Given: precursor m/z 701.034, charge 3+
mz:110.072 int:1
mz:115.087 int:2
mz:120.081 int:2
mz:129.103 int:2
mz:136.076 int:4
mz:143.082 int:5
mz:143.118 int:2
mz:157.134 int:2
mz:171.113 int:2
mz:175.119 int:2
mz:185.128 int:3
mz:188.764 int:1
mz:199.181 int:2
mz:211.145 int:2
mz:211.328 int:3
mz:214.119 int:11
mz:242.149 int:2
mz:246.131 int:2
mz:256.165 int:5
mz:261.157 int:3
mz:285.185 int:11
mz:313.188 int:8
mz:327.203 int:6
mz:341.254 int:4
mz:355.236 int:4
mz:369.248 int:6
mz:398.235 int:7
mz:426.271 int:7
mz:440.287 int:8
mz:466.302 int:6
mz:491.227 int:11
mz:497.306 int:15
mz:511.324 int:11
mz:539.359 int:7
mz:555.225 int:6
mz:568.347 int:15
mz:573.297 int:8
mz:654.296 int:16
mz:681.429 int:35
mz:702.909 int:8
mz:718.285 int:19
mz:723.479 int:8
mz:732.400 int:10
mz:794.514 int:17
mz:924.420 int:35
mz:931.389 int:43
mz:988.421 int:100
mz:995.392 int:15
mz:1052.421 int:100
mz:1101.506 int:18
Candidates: {"AAAVIAAILAALGGGYYM(+15.99)M(+15.99)NK": "secure, 99%"}
PTMs: oxidation on M18 and oxidation on M19
Elemental formula: C94H153N23O27S2
Monoisotopic mass: 2100.0748 Da
Explained intensity: 70%
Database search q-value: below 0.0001
Source protein: Putative transmembrane protein (BN1205_021340, B6KDS6)
Protein positions: 86-106
Residues whose order the peaks leave open: A10-L12, G14-Y16, N20-K21
Ion assignments: 115.087 [a2]; 129.103 [y1-18]; 136.076 [immonium Y]; 143.082 [b2]; 143.118 [int(AV-28)]; 157.134 [int(IA-28)]; 171.113 [int(AV)]; 185.128 [int(IA)]; 214.119 [b3]; 242.149 [int(AAV)]; 256.165 [int(IAA)]; 261.157 [y2]; 313.188 [b4]; 355.236 [int(AAVI)]; 369.248 [int(IAAI)]; 426.271 [b5]; 491.227 [y4-64]; 497.306 [b6]; 555.225 [y4]; 568.347 [b7]; 654.296 [y12(2+)]; 681.429 [b8]; 718.285 [y5]; 794.514 [b9]; 988.421 [y9-64]; 995.392 [y8]; 1052.421 [y9]; 1101.506 [y10-64]

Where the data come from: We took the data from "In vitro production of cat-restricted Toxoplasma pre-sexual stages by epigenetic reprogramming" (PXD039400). The study covers Homo sapiens and Toxoplasma gondii RH. The sample: strain: RH AP2XII-1 mAID / AP2XI-2 mAID; material: infected human foreskin fibroblast cells; genotype: AP2XII-1 and AP2XI-2 conditional double knockdown (auxin-inducible degron); treatment: indole-3-acetic acid (AP2 depletion); time: 48 h; medium: DMEM with 10% fetal bovine serum. Protein digestion was performed with trypsin. Mass spectrometer used: Q Exactive HF.